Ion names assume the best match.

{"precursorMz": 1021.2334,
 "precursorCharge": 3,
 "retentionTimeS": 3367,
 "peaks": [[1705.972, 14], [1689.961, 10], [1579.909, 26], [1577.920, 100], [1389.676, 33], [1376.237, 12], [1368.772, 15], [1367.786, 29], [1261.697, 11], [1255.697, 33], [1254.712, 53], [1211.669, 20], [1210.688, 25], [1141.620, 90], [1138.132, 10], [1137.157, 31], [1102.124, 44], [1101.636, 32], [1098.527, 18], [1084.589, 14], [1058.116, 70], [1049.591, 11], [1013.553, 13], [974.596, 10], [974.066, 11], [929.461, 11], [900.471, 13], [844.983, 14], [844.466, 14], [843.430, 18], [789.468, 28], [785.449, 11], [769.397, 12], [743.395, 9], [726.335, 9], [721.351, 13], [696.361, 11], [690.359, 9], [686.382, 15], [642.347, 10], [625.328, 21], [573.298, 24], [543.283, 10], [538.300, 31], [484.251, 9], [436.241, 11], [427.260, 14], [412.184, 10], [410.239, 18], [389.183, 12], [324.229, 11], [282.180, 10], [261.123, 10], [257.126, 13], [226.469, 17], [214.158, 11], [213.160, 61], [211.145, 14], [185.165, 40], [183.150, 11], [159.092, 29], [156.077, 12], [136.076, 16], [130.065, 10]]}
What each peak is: 436.241: y4, 573.298: y5, 686.382: y6, 785.449: y7, 1013.553: y9, 1084.589: y10, 1141.620: y11, 1254.712: y12, 1367.786: y13, 1577.920: y15, 789.468: y15++, 1705.972: y16, 974.066: y18++, 1058.116: y20++, 1101.636: y21++, 1137.157: y22++, 1210.688: y23++, 213.160: b2, 427.260: b4, 642.347: b6, 844.983: y16-NH3++, 1049.591: y20-NH3++, 625.328: b6-NH3, 843.430: b8-NH3, 929.461: b9-H2O, 1098.527: b11-NH3, 185.165: a2, 183.150: internal PL-CO, 211.145: internal PL, 257.126: internal QQ, 282.180: internal PAL, 324.229: internal PLL, 410.239: internal PALQ, 538.300: internal PALQQ
Rank 1: VLVDNTFASPALQQPLLLGADIVLHSTTK (prob. 0.99)
Calculated monoisotopic mass: 3060.6859 Da; Error: -2.5 ppm; Observed mass: 3060.678 Da; Order not shown by the fragments: V1-L2, V3-D4, N5-T6, P10-A11, L12-Q13, P15-L16, D21-I22, S26-K29

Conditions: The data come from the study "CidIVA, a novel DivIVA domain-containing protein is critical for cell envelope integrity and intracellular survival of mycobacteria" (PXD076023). The sample: organism: Mycobacterium smegmatis; material: cell lysate immunoprecipitate; treatment: anti-FLAG pull-down; time: 12 h growth. Cleaved with trypsin. How were the spectra acquired? On orbitrap, using HCD.